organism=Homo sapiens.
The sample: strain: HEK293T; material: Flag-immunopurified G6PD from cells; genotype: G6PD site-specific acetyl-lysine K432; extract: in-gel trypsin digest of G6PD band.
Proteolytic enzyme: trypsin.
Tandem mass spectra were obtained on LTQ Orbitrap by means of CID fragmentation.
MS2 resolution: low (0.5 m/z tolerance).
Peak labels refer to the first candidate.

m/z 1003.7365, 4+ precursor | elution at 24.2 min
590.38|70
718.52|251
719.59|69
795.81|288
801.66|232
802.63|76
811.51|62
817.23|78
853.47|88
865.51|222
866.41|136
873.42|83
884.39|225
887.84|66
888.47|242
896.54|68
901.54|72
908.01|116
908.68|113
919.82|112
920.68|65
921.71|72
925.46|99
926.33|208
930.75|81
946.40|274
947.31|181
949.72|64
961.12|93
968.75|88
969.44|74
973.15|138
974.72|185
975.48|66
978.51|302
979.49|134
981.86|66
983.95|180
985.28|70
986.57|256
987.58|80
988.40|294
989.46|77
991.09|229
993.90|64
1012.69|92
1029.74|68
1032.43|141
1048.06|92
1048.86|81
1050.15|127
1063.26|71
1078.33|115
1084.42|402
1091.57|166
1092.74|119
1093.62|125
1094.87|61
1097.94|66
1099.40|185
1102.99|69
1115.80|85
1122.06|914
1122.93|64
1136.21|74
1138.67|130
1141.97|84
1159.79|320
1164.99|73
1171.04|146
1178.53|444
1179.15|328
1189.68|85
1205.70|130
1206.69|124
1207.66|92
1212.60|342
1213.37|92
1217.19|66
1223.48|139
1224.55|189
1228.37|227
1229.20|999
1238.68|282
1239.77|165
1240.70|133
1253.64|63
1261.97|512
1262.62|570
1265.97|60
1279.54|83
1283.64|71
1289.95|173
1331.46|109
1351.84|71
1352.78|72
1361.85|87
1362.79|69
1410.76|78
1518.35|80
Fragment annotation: y6 = 590.38 | y8 +GA = 718.52 | y9 +M[+15.9949] = 865.51 | y10 +I = 978.51 | y11 +I = 1091.57 | y12 +F = 1238.68 | y13 +I = 1351.84 | y25(2+) = 1361.85 | y32(3+) = 1178.53 | y34(3+) +VC[+47.9847] = 1261.97 | b22(2+) = 1262.62 | b23(2+) +H = 1331.46 | b8-18 = 901.54 | y9+i = 866.41 | y10+i = 979.49 | y11+i = 1092.74 | y12+i = 1239.77
Leading candidate: TQVC[+47.9847]GILREELFQGDAFHQSDTHIFIIM[+15.9949]GASGDLAK [medium]
Precursor neutral mass: 4010.917 Da